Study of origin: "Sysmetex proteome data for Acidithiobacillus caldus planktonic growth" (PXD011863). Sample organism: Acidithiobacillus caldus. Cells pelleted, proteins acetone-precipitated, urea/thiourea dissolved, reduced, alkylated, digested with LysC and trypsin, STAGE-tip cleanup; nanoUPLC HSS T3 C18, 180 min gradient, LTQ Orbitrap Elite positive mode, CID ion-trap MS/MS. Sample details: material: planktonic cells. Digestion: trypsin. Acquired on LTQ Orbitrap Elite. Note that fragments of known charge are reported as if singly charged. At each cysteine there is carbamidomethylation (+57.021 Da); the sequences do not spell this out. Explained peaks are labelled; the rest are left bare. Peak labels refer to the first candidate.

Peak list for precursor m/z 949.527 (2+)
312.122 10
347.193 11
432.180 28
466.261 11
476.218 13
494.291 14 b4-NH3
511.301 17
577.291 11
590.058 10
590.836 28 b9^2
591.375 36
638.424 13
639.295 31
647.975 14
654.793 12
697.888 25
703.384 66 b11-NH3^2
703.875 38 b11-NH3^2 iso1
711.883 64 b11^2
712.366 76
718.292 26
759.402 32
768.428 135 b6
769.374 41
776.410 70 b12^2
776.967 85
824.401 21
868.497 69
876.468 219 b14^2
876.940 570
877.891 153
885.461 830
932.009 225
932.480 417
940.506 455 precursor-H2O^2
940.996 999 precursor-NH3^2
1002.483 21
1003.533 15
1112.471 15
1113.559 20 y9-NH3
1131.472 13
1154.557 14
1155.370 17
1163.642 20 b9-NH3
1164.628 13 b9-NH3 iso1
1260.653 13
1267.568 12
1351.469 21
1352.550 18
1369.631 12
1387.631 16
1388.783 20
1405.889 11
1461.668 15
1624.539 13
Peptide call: QILRQEQQRLEELSK
Conf.: strong
Other contenders: none in contention
Elemental formula: C80H140N26O27 | Calculated monoisotopic mass: 1897.0381 Da | Backbone bonds with an ion: 5 of 14 | Species: Acidithiobacillus caldus | Precursor neutral mass: 1897.039 Da